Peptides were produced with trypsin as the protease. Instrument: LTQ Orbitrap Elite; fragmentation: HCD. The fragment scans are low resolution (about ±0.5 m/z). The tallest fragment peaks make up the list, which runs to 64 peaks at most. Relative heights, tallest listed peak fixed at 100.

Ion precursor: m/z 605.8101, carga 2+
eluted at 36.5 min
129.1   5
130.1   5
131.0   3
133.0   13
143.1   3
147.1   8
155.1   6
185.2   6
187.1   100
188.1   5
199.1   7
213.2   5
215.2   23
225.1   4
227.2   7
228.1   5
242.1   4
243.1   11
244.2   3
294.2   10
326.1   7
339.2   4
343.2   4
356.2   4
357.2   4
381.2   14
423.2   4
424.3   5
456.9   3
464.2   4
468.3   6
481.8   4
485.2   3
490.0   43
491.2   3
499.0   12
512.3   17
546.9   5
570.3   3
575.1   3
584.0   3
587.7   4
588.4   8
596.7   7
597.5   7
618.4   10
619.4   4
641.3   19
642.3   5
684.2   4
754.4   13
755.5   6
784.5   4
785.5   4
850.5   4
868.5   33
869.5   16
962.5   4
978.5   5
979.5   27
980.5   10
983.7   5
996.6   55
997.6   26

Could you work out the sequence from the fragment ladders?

With a charge of 2+, the precursor at m/z 605.8101 amounts to 1209.606 Da as a neutral molecule.

The y series goes from the C-terminus, and its starting value is water plus a proton (19.018):
y1 147.1: +128.1 = K/Q
y2 294.2: +147.1 = F
y3 381.2: +87.0 = S
y4 512.3: +131.1 = M
y5 641.3: +129.0 = E
y6 754.4: +113.1 = L/I
y7 868.5: +114.1 = N
y8 996.6: +128.1 = K/Q
MH+ - last y ion: 214.0 = a gap (could be D + V, or L/I + T, in either order)

Beginning at a proton (1.007), read the b ions from the N-terminus:
b2 215.2: +214.2 = a gap (could be D + V, or L/I + T, in either order)
b3 343.2: +128.0 = K/Q
b5 570.3: +227.1 = a gap (could be A + R, or K/Q + V, or L/I + N, in either order)

These steps get as far as {214.2}(K/Q)NLEMSF(K/Q), leaving the gaps open. L stands for leucine or isoleucine, which have the same mass.

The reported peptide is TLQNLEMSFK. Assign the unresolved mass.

214.2 Da is TL, whose residues add up to 214.132.
The peptide's calculated mass is 1209.606 Da.

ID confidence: 99%
Matched peaks:
147.1 → y1
294.2 → y2
381.2 → y3
512.3 → y4
641.3 → y5
754.4 → y6
868.5 → y7
996.6 → y8
499.0 → y8^2
215.2 → b2
343.2 → b3
570.3 → b5
129.1 → y1-H2O
130.1 → y1-NH3
850.5 → y7-H2O
978.5 → y8-H2O
979.5 → y8-NH3
490.0 → y8-H2O^2
326.1 → b3-NH3
187.1 → a2
642.3 → y5 iso1
755.5 → y6 iso1
869.5 → y7 iso1
980.5 → y8-NH3 iso1
997.6 → y8 iso1